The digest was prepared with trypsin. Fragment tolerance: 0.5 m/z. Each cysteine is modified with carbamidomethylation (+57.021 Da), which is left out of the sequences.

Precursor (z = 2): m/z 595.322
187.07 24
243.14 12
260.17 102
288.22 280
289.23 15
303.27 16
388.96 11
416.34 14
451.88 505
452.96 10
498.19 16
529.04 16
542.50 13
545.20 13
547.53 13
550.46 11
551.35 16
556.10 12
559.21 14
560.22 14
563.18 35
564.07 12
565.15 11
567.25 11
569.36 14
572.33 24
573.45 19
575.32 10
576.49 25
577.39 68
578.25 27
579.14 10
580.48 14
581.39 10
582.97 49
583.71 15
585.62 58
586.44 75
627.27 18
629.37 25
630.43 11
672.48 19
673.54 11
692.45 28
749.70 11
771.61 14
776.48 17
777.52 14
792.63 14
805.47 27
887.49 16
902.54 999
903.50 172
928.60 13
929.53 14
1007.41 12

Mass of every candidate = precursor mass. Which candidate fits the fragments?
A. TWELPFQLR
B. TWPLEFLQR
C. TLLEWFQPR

(B)
Looking at matched b and y ions, we get 7 for A, 12 for B and 2 for C.

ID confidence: 99%
Ion assignments: 260.17 a2, 288.22 b2, 451.88 y7++, 563.18 y4, 564.07 y4 13C, 586.44 p-H2O++, 692.45 y5, 805.47 y6, 902.54 y7, 903.50 y7 13C